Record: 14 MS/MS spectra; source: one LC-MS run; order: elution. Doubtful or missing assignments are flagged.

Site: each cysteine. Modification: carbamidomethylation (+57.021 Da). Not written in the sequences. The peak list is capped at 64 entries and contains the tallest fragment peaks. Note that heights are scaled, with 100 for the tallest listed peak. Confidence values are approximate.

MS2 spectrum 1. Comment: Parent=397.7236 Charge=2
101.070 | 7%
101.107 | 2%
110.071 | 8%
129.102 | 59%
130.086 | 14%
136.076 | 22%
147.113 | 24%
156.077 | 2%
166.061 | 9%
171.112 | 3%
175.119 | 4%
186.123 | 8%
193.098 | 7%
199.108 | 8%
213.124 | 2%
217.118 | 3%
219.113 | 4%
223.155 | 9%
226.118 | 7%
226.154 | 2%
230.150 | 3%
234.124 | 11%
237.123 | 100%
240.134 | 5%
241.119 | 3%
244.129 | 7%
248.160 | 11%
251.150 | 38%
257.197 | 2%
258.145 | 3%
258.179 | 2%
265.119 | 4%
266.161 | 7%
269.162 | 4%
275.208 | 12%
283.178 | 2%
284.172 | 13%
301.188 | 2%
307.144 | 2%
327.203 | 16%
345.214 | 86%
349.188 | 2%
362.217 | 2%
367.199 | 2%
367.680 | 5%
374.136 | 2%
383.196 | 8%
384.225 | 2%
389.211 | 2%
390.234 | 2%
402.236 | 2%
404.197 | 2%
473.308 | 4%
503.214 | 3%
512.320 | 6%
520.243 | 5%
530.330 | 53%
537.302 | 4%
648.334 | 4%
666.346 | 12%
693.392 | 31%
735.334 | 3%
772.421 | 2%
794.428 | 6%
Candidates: {"TYGKPTK": "99%"}
Chemical formula: C36H59N9O11
Interpreted peaks: 147.11: y1, 248.16: y2, 345.21: y3, 473.31: y4, 530.33: y5, 693.39: y6, 265.12: b2, 648.33: b6, 129.10: y1-H2O, 130.09: y1-NH3, 230.15: y2-H2O, 327.20: y3-H2O, 512.32: y5-H2O, 237.12: a2, 389.21: precursor-NH3++, 171.11: int PT-CO, 186.12: int GK, 199.11: int PT, 226.15: int KP, 283.18: int GKP, 349.19: int YGK, 384.23: int GKPT, 101.11: imm(K), 136.08: imm(Y)

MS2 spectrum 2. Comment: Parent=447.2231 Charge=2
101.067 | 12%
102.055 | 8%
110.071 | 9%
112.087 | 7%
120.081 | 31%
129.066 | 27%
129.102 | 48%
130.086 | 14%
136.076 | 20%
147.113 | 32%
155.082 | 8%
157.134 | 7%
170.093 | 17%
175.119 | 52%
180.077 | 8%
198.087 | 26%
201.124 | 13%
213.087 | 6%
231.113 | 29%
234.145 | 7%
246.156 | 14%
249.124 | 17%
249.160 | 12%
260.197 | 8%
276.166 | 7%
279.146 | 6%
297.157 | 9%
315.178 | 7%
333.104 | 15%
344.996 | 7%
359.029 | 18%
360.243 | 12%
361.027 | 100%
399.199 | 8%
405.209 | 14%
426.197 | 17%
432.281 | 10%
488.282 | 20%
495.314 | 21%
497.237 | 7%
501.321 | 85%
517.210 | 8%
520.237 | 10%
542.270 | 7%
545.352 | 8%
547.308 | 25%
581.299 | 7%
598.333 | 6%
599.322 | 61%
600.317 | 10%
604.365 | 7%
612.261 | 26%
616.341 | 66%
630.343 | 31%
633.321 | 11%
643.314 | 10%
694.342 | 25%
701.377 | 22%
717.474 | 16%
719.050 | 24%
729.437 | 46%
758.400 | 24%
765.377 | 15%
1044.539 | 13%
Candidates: {"AGAM[+15.9949]DALTK": "90%"}
Chemical formula: C36H64N10O14S
Interpreted peaks: 147.11: y1, 432.28: y4, 547.31: y5, 694.34: y6, 765.38: y7, 129.07: b2, 129.10: y1-H2O, 130.09: y1-NH3, 630.34: y6-CH4SO, 701.38: y7-CH4SO, 758.40: y8-CH4SO

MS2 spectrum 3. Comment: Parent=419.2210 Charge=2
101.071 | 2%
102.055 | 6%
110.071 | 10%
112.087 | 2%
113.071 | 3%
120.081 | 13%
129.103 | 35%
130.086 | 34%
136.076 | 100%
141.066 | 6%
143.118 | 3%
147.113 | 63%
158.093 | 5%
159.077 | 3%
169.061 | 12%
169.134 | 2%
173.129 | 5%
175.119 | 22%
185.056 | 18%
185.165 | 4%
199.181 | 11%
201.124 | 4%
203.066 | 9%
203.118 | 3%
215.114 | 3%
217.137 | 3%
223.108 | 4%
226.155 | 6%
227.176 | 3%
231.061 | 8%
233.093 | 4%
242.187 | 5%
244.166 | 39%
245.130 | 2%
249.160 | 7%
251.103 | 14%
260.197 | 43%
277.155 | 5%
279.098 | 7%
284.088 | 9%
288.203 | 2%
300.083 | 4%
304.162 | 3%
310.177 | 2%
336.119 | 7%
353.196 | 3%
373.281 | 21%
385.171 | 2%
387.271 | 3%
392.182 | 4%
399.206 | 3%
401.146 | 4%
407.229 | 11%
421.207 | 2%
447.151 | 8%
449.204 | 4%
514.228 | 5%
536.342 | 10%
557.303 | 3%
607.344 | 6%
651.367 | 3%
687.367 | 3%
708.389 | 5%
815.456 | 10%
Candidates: {"EGDYIIK": "99%"}
Chemical formula: C38H60N8O13
Interpreted peaks: 147.11: y1, 260.20: y2, 373.28: y3, 536.34: y4, 651.37: y5, 708.39: y6, 129.10: y1-H2O, 130.09: y1-NH3, 242.19: y2-H2O, 169.06: b2-H2O, 284.09: b3-H2O, 447.15: b4-H2O, 102.06: a1, 159.08: a2, 199.18: int II-CO, 227.18: int II, 249.16: int YI-CO, 251.10: int DY-CO, 277.16: int YI, 279.10: int DY, 336.12: int GDY, 392.18: int DYI, 449.20: int GDYI, 136.08: imm(Y)

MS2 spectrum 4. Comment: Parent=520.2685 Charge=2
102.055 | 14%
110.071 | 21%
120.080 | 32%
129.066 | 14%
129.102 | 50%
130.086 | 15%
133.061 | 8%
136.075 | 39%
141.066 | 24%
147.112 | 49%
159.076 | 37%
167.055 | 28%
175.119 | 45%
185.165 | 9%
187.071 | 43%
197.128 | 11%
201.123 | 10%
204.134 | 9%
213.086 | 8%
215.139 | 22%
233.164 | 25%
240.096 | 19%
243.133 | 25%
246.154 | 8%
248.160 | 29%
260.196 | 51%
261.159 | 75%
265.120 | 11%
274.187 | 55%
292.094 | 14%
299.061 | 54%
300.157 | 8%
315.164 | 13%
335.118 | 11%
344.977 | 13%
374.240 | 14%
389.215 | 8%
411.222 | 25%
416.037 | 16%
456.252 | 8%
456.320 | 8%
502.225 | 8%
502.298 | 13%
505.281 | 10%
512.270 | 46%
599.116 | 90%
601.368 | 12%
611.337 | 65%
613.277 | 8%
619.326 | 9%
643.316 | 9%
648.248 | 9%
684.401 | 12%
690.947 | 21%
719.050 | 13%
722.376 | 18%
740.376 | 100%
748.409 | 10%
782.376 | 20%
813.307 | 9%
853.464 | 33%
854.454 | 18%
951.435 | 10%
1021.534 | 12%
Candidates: {"GELEVTYTK": "99%"}
Chemical formula: C46H74N10O17
Interpreted peaks: 147.11: y1, 248.16: y2, 411.22: y3, 512.27: y4, 611.34: y5, 740.38: y6, 853.46: y7, 187.07: b2, 300.16: b3, 129.10: y1-H2O, 130.09: y1-NH3, 722.38: y6-H2O, 159.08: a2, 102.06: imm(E), 136.08: imm(Y)

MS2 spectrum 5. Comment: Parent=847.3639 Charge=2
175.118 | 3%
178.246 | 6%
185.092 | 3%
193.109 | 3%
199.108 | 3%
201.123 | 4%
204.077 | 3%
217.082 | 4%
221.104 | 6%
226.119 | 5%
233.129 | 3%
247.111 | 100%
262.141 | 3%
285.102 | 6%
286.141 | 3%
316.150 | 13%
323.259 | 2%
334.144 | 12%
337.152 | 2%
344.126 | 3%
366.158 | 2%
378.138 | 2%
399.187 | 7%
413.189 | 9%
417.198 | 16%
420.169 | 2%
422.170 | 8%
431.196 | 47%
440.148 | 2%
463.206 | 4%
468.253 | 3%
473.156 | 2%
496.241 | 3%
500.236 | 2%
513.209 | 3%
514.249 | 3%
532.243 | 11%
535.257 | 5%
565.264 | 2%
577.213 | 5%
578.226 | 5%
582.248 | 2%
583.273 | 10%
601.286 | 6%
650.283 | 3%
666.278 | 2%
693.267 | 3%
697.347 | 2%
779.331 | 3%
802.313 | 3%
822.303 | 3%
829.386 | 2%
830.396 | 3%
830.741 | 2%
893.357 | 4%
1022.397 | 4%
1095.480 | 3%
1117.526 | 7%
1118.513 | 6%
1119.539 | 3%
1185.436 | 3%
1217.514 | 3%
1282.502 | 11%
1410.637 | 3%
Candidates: {"HM[+15.9949]YEPQIEDICDK": "90%"}
Chemical formula: C71H108N18O26S2
Interpreted peaks: 262.14: y2, 422.17: y3, 535.26: y4, 650.28: y5, 779.33: y6, 1117.53: y9, 285.10: b2, 577.21: b4, 802.31: b6, 221.10: b2-CH4SO, 513.21: b4-CH4SO, 1095.48: b9-CH4SO, 420.17: a3

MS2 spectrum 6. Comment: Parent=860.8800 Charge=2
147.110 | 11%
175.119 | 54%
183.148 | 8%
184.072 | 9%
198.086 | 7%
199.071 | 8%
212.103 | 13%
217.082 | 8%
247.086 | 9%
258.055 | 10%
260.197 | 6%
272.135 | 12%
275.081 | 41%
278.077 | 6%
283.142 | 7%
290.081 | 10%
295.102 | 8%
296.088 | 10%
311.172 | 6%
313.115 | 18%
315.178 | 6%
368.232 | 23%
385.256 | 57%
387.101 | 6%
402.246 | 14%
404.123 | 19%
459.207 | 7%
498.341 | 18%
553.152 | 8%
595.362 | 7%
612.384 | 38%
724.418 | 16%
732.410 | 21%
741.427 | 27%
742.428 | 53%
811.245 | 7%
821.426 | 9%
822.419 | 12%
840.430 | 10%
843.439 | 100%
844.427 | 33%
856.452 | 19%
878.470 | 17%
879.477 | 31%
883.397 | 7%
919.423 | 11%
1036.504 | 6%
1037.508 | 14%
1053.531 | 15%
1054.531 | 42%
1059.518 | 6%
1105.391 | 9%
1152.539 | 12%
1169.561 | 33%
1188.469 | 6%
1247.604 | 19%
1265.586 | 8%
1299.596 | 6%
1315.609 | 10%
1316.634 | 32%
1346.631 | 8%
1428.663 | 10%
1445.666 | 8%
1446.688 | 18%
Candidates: {"GMMHSSSEEELQDLK": "60%", "another sequence or form": "40%"}
Interpreted peaks: 260.20: y2, 1105.39: b10, 856.45: y7-H2O

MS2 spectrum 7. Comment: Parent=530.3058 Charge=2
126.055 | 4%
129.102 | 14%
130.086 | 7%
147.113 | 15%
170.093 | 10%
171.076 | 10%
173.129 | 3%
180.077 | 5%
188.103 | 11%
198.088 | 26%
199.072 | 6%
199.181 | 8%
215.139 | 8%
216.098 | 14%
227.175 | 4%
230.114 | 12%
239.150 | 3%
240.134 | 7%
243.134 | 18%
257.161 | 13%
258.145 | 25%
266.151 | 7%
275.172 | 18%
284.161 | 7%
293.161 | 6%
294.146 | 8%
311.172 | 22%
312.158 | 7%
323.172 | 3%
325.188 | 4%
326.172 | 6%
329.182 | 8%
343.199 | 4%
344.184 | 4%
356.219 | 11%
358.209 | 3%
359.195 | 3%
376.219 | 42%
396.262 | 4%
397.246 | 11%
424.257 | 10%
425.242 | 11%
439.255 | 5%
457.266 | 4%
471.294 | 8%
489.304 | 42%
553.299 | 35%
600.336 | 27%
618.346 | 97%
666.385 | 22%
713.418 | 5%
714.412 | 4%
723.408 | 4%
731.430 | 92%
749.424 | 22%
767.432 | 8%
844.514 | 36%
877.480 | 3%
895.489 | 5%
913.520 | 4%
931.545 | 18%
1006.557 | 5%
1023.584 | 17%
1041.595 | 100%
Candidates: {"QSIIELTQK": "99%"}
Chemical formula: C46H82N12O16
Interpreted peaks: 147.11: y1, 275.17: y2, 376.22: y3, 489.30: y4, 618.35: y5, 731.43: y6, 844.51: y7, 931.55: y8, 216.10: b2, 329.18: b3, 129.10: y1-H2O, 130.09: y1-NH3, 257.16: y2-H2O, 258.15: y2-NH3, 358.21: y3-H2O, 359.20: y3-NH3, 471.29: y4-H2O, 600.34: y5-H2O, 713.42: y6-H2O, 457.27: y8-H2O++, 198.09: b2-H2O, 199.07: b2-NH3, 311.17: b3-H2O, 312.16: b3-NH3, 424.26: b4-H2O, 425.24: b4-NH3, 553.30: b5-H2O, 666.39: b6-H2O, 767.43: b7-H2O, 895.49: b8-H2O, 188.10: a2, 199.18: int II-CO, 215.14: int LT, 227.18: int II, 230.11: int TQ, 243.13: int IE, 325.19: int LTQ-H2O, 326.17: int ELT-H2O, 343.20: int LTQ, 344.18: int ELT, 356.22: int IIE

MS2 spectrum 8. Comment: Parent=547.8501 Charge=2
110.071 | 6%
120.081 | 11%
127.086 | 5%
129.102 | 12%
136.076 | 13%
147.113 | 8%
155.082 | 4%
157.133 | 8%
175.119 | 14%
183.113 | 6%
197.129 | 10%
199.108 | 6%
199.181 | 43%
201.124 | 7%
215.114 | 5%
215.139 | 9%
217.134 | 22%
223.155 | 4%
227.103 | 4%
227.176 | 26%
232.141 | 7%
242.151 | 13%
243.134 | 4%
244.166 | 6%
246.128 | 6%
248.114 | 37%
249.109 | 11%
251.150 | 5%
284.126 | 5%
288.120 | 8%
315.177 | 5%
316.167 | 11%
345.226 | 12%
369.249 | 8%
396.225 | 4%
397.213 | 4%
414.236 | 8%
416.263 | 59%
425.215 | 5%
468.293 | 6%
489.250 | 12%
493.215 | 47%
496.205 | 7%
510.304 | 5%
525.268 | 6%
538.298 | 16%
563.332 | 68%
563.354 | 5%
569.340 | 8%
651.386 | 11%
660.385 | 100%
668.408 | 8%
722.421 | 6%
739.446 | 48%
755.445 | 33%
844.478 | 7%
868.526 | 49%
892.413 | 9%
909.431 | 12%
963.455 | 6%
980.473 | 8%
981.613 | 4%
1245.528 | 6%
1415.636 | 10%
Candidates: {"ILLSVTHIAK": "99%"}
Chemical formula: C51H91N13O13
Interpreted peaks: 147.11: y1, 468.29: y4, 569.34: y5, 668.41: y6, 755.45: y7, 868.53: y8, 981.61: y9, 227.18: b2, 129.10: y1-H2O, 201.12: y2-NH3, 651.39: y6-NH3, 199.18: a2, 425.22: int SVTH, 110.07: imm(H)

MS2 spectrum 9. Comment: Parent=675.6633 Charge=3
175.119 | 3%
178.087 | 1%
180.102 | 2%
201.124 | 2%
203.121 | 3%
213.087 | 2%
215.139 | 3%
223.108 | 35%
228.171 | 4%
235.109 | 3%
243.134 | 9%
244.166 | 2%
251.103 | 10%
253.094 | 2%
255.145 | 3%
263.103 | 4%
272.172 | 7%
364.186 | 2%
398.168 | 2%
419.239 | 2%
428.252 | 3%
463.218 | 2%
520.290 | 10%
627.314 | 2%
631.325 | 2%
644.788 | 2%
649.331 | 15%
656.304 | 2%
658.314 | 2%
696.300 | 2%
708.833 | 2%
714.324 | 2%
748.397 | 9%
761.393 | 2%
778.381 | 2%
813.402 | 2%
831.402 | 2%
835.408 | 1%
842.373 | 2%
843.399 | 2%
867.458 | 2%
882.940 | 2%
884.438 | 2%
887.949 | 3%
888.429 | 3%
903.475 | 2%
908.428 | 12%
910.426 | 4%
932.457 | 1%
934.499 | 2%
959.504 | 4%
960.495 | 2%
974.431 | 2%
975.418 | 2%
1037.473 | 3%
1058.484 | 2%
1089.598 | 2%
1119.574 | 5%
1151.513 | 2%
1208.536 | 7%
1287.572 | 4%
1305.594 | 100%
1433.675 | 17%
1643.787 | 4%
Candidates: {"SYLEVKPGNECVETFPR": "99%"}
Chemical formula: C89H137N23O29S
Interpreted peaks: 175.12: y1, 272.17: y2, 419.24: y3, 520.29: y4, 649.33: y5, 748.40: y6, 908.43: y7, 1037.47: y8, 1151.51: y9, 1208.54: y10, 1305.59: y11, 1433.68: y12, 831.40: y14++, 887.95: y15++, 251.10: b2, 364.19: b3, 255.15: y2-NH3, 631.33: y5-H2O, 1287.57: y11-H2O, 644.79: y11-NH3++, 708.83: y12-NH3++, 1643.79: y14-H2O, 223.11: a2, 215.14: int LE-CO, 228.17: int VK, 243.13: int LE, 398.17: int PGNE

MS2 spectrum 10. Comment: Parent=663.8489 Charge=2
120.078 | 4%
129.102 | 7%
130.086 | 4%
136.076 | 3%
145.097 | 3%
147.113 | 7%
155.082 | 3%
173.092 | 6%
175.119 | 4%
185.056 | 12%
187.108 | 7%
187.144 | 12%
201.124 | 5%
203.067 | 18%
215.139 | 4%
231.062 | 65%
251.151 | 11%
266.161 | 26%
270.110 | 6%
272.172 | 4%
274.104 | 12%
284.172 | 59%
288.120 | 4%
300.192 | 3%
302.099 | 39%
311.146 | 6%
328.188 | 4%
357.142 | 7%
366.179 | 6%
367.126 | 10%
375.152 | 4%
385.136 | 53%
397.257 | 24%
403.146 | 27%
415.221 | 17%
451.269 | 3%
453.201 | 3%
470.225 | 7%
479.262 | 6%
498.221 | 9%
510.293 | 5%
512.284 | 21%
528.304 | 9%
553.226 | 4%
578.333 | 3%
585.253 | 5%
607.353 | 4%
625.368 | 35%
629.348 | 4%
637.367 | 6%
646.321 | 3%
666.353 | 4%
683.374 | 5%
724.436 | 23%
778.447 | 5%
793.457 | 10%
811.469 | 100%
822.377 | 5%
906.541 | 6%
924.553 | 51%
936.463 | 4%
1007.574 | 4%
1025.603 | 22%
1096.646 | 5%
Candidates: {"DDATLSVLDIHK": "99%"}
Chemical formula: C57H95N15O21
Interpreted peaks: 147.11: y1, 284.17: y2, 397.26: y3, 512.28: y4, 625.37: y5, 724.44: y6, 811.47: y7, 924.55: y8, 1025.60: y9, 1096.65: y10, 231.06: b2, 302.10: b3, 403.15: b4, 129.10: y1-H2O, 130.09: y1-NH3, 266.16: y2-H2O, 607.35: y5-H2O, 793.46: y7-H2O, 906.54: y8-H2O, 385.14: b4-H2O, 498.22: b5-H2O, 585.25: b6-H2O, 203.07: a2, 274.10: a3, 375.15: a4, 145.10: int AT-CO, 155.08: int AT-H2O, 173.09: int AT, 187.11: int SV, 187.14: int TL-CO, 201.12: int LS, 215.14: int TL, 251.15: int IH, 270.11: int DAT-H2O, 288.12: int DAT, 300.19: int LSV, 328.19: int VLD, 366.18: int DIH, 415.22: int SVLD, 479.26: int LDIH

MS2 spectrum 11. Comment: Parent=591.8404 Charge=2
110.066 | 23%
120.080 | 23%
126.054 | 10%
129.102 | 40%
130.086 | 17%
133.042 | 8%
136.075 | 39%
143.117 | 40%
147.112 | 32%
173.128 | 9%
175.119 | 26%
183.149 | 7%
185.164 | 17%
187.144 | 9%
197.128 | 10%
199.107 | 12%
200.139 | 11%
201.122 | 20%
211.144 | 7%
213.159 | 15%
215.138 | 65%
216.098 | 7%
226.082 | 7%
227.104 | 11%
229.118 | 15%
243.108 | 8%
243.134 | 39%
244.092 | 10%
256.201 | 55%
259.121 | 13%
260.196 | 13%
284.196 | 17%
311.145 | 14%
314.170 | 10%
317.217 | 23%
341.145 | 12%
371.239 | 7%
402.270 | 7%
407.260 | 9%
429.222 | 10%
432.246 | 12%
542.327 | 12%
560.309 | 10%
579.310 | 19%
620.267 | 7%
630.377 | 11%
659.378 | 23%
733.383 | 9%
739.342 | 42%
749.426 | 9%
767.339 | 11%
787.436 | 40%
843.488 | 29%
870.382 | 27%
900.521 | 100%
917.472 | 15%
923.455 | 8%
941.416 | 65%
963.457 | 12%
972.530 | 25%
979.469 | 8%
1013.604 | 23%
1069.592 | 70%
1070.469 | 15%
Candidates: {"LPENVDIAALK": "99%"}
Chemical formula: C53H91N13O17
Interpreted peaks: 147.11: y1, 260.20: y2, 402.27: y4, 630.38: y6, 843.49: y8, 972.53: y9, 1069.59: y10, 211.14: b2, 129.10: y1-H2O, 130.09: y1-NH3, 183.15: a2
Probably mixed in: LEAMCFDGIK (2+), giving 243.13: b2, 314.17: b3, 317.22: y3, 432.25: y4, 579.31: y5, 739.34: y6, 870.38: y7, 941.42: y8

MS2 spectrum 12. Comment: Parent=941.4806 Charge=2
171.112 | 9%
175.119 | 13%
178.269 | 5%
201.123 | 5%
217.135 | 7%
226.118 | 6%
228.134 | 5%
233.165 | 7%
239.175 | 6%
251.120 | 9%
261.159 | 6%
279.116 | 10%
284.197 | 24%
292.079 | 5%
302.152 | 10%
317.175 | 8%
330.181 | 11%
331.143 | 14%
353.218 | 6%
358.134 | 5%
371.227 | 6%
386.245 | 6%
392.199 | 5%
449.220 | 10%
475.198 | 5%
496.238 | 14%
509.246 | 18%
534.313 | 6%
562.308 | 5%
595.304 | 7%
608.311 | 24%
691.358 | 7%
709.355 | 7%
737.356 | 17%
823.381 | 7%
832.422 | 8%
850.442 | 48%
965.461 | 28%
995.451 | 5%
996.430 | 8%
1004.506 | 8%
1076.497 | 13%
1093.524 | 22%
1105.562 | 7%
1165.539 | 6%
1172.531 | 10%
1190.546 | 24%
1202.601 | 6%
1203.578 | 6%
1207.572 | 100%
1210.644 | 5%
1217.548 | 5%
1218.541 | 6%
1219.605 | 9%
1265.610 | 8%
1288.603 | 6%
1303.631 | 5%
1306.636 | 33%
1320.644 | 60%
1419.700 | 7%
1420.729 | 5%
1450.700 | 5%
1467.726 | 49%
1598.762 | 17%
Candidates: {"LGIMFINQDLEVYNGR": "99%"}
Chemical formula: C84H132N22O25S
Interpreted peaks: 175.12: y1, 509.25: y4, 608.31: y5, 737.36: y6, 850.44: y7, 965.46: y8, 1093.52: y9, 1207.57: y10, 1320.64: y11, 1467.73: y12, 1598.76: y13, 171.11: b2, 284.20: b3, 562.31: b5, 832.42: y7-H2O, 1076.50: y9-NH3, 1190.55: y10-NH3, 1303.63: y11-NH3, 1450.70: y12-NH3, 534.31: a5, 228.13: int IN, 233.17: int FI-CO, 251.12: int MF-CO, 261.16: int FI, 279.12: int MF, 302.15: int GIM, 358.13: int NQD, 392.20: int IMF, 449.22: int GIMF

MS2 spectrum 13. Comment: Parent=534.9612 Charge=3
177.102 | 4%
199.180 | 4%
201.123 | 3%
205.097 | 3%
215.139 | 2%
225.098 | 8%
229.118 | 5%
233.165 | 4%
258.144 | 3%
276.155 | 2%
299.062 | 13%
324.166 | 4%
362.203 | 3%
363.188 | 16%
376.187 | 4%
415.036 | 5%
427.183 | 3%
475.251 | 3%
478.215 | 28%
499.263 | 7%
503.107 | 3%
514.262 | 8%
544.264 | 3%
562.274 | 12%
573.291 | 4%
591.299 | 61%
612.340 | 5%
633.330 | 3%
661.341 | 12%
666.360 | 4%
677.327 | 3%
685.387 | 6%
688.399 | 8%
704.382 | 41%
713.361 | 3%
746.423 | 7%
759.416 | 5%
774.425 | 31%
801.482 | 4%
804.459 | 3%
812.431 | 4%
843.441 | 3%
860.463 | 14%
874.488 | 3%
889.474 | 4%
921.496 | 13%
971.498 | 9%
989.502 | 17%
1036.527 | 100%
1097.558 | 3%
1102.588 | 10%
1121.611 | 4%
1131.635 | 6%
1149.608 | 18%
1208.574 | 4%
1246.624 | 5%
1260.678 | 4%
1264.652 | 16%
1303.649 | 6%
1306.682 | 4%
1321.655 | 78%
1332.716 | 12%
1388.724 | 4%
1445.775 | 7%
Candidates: {"ASLAESDKITLEVAR": "90%"}
Chemical formula: C68H119N19O25
Interpreted peaks: 688.40: y6, 801.48: y7, 1131.64: y10, 1260.68: y11, 666.36: y12++

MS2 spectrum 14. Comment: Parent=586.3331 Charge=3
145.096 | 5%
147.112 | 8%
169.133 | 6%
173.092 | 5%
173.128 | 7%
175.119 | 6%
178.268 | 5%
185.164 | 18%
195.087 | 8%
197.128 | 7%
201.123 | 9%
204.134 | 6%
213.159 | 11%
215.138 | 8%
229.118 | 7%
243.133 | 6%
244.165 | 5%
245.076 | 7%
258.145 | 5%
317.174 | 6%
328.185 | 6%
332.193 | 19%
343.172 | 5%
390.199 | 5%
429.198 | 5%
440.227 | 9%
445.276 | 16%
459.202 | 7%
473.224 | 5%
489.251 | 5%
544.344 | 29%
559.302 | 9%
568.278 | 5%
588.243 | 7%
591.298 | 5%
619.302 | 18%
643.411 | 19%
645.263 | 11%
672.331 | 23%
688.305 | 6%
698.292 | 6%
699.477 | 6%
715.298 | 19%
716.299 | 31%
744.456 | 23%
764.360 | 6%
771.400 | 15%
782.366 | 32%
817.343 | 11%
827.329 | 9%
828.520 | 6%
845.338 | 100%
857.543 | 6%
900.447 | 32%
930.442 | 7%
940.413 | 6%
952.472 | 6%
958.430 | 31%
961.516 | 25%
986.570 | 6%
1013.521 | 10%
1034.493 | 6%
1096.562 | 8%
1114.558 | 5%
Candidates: {"KLDWEVELTVVIGQK": "99%"}
Chemical formula: C81H133N19O24
Interpreted peaks: 147.11: y1, 332.19: y3, 445.28: y4, 544.34: y5, 643.41: y6, 744.46: y7, 857.54: y8, 986.57: y9, 672.33: b5, 771.40: b6, 900.45: b7, 1013.52: b8, 1114.56: b9, 258.15: y2-NH3, 1096.56: b9-H2O

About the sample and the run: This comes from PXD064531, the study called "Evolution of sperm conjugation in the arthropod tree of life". Sample conditions: organism: Cuerna striata; material: spermatostyles (pooled from several males); extract: SDS-PAGE gel slice, in-gel tryptic digest; fraction: gel slice 4. Digestion was done with trypsin. The mass spectrometer was Orbitrap Fusion Lumos.